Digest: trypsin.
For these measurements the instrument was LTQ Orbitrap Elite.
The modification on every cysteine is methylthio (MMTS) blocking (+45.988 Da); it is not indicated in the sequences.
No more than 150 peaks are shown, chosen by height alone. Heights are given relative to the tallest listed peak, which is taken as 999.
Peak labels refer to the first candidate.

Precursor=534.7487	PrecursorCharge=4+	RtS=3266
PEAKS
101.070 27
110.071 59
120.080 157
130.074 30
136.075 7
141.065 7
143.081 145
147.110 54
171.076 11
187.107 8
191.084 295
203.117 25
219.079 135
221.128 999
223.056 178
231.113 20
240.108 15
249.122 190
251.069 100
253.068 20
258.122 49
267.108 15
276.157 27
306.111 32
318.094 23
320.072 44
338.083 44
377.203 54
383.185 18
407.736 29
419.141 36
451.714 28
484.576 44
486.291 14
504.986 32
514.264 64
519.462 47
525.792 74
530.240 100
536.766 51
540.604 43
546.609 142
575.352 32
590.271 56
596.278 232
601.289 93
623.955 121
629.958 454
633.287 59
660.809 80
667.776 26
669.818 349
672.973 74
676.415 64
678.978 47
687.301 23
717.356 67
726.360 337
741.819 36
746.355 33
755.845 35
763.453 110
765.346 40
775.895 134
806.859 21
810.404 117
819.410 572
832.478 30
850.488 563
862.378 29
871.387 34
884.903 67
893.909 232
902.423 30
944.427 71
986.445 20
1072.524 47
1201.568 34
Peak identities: y1 147.110, y2 276.157, y3 377.203, y4 514.264, y6^2 383.185, y7 902.423, y7^2 451.714, y9 1072.524, y9^2 536.766, y10 1201.568, y10^2 601.289, y11^2 669.818, y12^2 726.360, y12^3 484.576, y13^2 775.895, y14^2 819.410, y14^3 546.609, y15^2 893.909, y15^3 596.278, y16^2 944.427, y16^3 629.958, y17^3 678.978, b2 249.122, y11-H2O^2 660.809, y12-H2O^2 717.356, y14-H2O^2 810.404, y15-H2O^2 884.903, b2-H2O 231.113, b15-H2O^2 871.387, a2 221.128, internal-SV 187.107, internal-HE 267.108, internal-TCS-H2O 320.072, internal-TCS 338.083, immonium H 110.071, immonium F 120.080
Ranking: {"TFTCSVLHEGLHNHHTEK": 0.99}
Calculated mass: 2134.9677 Da; Share of listed intensity explained: 64%; Bond coverage: 15 of 17; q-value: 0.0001; Observed mass: 2134.966 Da; Specificity: one end was not made by the enzyme; Residues whose order the peaks leave open: G10-L11, N13-H14